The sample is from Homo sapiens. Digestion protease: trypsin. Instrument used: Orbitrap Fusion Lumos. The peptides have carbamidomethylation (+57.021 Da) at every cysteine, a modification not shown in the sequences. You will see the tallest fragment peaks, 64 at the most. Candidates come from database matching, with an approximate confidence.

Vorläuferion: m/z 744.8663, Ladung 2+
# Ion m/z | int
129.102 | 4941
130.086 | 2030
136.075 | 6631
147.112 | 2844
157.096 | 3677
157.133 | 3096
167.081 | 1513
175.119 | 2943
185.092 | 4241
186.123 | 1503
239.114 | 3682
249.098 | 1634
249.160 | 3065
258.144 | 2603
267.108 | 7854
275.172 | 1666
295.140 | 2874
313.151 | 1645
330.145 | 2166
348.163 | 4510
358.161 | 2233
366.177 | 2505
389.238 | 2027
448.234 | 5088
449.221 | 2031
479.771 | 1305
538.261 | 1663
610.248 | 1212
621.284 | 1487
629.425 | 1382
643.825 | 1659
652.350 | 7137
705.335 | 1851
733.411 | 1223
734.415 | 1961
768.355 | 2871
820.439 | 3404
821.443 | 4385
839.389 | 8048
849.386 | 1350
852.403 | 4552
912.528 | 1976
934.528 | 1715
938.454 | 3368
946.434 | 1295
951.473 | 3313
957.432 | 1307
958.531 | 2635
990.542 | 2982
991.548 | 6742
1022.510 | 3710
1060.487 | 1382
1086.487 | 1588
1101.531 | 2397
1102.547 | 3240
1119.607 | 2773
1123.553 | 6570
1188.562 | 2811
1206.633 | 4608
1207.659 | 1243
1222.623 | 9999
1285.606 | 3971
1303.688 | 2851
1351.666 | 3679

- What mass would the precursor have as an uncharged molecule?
  Evaluating 2 × (m/z − 1.00728) gives 1487.718 Da.

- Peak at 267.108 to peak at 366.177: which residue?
  The residue matching the gap of 99.069 is valine (V), residue mass 99.068.

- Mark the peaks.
  m/z 175.119: y1
m/z 448.234: y4
m/z 705.335: y7
m/z 852.403: y8
m/z 951.473: y9
m/z 1022.510: y10
m/z 1123.553: y11
m/z 1222.623: y12
m/z 1351.666: y13
m/z 267.108: b2
m/z 366.177: b3
m/z 538.261: b5
m/z 249.098: b2-H2O
m/z 348.163: b3-H2O
m/z 239.114: a2

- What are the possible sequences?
  HEVTAVFAADAMAR
Posterior probability: 99%

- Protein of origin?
  2-hydroxyacyl-CoA lyase 2 (ILVBL, A1L0T0), residues 97 to 110.

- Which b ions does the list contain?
  b2, b3 and b5.

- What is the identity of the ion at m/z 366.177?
  The ion b3 accounts for m/z 366.177: the first 3 residues (HEV), charge 1+.